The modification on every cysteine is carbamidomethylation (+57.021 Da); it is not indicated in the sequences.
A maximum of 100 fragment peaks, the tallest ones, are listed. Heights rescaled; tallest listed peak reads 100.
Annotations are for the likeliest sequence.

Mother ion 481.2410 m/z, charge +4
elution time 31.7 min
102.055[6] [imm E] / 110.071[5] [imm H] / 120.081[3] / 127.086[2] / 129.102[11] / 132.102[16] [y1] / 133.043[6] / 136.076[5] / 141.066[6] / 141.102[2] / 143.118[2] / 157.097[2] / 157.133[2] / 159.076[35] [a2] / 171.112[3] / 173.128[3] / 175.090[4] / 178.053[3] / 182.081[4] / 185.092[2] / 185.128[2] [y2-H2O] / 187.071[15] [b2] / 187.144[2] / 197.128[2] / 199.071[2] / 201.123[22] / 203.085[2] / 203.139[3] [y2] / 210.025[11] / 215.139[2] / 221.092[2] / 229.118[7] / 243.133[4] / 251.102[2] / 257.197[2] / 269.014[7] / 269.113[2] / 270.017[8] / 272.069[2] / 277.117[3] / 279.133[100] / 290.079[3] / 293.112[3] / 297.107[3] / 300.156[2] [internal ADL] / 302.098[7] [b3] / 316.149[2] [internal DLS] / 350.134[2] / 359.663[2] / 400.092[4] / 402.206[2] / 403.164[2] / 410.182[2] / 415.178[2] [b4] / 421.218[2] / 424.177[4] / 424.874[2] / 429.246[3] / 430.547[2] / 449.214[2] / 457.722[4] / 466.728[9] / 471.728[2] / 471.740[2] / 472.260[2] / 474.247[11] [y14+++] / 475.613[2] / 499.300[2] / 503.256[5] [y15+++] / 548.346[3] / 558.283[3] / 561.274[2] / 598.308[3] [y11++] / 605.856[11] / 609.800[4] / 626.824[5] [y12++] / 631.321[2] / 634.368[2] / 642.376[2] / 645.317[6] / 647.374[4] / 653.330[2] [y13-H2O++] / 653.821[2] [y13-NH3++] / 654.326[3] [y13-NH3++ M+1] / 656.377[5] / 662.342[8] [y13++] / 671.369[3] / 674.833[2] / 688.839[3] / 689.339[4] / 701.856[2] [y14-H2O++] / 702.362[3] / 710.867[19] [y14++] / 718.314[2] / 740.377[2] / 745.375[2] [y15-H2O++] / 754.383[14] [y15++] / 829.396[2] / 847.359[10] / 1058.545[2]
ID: DADLSPAGHEEAKRGGQAL (99%)
Modified residues: none
Mass error: +3.1 ppm
Intensity explained: 31%
Cleavages seen: 9 of 18
Measured neutral mass: 1920.935 Da
Order taken from the database: D1-A2, H9-Q17

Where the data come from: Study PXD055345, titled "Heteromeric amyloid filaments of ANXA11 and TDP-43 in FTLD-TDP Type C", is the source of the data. Source species: Homo sapiens. Experimental condition: material: prefrontal cortex, sarkosyl-insoluble filament extract; clinical group: FTLD-TDP type C; extract: sarkosyl-insoluble, chymotrypsin digest; fraction: 1. For digestion, chymotrypsin was used. Acquisition details: instrument Q Exactive Plus, fragmentation HCD.